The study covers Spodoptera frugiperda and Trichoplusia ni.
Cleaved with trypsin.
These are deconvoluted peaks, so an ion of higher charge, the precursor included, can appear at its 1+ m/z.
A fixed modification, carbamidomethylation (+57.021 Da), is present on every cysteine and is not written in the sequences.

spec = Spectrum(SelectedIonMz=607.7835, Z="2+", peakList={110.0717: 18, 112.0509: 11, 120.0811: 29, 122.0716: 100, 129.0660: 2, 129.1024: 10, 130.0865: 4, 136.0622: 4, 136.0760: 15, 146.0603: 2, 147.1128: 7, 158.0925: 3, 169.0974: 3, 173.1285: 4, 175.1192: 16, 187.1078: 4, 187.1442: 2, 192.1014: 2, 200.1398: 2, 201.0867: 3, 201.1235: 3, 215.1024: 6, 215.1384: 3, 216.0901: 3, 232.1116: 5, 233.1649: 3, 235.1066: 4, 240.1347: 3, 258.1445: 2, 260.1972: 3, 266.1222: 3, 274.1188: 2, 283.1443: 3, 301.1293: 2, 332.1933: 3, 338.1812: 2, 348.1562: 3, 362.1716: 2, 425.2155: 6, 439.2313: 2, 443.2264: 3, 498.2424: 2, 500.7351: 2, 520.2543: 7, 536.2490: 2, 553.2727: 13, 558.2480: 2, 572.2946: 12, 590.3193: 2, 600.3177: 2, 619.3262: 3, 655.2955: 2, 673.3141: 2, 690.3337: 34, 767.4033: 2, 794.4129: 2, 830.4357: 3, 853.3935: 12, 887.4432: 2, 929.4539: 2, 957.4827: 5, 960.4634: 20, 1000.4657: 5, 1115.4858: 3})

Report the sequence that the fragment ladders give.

The precursor's neutral mass is 1213.552 Da, given m/z 607.7835 and charge 2+.

The y ladder begins at 19.018 (water plus a proton) and is read from the C-terminus:
y1 175.1192: +156.1014 = R
y2 338.1812: +163.0620 = Y
y3 425.2155: +87.0343 = S
y4 553.2727: +128.0572 = Q
y5 690.3337: +137.0610 = H
y6 853.3935: +163.0598 = Y
y7 1000.4657: +147.0722 = F
y8 1115.4858: +115.0201 = D
From the last y ion to the intact peptide (MH+): 99.07 = V

The b series goes from the N-terminus, and its starting value is a proton (1.007):
b2 215.1024: +214.0951 = a gap (could be D + V, in either order)
b3 362.1716: +147.0692 = F

The matching peptide is VDFYHQSYR; 1213.552 Da is its calculated mass.

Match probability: 99%
Assigned peaks:
175.1192: y1
338.1812: y2
425.2155: y3
553.2727: y4
690.3337: y5
853.3935: y6
1000.4657: y7
500.7351: y7^2
1115.4858: y8
558.2480: y8^2
215.1024: b2
362.1716: b3
158.0925: y1-NH3
536.2490: y4-NH3
187.1078: a2
110.0717: imm. H
120.0811: imm. F
136.0760: imm. Y